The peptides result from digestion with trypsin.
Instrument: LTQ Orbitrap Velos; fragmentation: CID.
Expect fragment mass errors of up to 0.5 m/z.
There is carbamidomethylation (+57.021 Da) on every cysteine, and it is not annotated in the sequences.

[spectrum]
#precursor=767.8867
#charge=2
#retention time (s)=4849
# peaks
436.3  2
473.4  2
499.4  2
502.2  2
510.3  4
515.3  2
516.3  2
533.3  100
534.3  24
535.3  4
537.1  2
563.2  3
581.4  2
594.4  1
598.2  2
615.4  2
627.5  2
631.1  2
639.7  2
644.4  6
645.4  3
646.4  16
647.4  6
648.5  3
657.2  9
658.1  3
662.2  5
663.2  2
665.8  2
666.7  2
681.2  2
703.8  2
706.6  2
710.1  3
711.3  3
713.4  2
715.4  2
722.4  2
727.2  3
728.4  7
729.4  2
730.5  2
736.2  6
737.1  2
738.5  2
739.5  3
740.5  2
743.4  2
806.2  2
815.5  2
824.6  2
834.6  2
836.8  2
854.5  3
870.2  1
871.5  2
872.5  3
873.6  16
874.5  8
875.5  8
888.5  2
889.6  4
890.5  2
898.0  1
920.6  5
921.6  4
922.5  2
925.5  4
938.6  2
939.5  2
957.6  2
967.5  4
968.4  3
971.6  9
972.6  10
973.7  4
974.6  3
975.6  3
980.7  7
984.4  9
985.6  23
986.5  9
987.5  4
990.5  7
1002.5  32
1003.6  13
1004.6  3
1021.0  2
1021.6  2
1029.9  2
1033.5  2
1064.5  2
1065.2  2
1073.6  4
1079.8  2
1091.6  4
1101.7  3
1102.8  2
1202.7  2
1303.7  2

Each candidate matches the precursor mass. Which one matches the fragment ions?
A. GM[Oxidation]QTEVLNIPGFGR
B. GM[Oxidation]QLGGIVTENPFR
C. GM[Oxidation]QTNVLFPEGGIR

A, peptide GM[Oxidation]QTEVLNIPGFGR. Matching the b and y ions to the spectrum gives 14 for A, 9 for B and 8 for C.

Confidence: 0.99
Peak annotations: 533.3 = y(5) | 646.4 = y(6) | 873.6 = y(8) | 972.6 = y(9) | 1101.7 = y(10) | 739.5 = y(13)++ | 889.6 = b(8) | 1002.5 = b(9) | 1303.7 = b(12) | 515.3 = y(5)-H2O | 516.3 = y(5)-NH3 | 743.4 = y(7)-NH3 | 644.4 = b(6)-H2O | 871.5 = b(8)-H2O | 872.5 = b(8)-NH3 | 984.4 = b(9)-H2O | 985.6 = b(9)-NH3 | 534.3 = y(5) M+1 | 647.4 = y(6) M+1 | 874.5 = y(8) M+1 | 890.5 = b(8) M+1 | 973.7 = y(9) M+1 | 986.5 = b(9)-NH3 M+1 | 1003.6 = b(9) M+1 | 1102.8 = y(10) M+1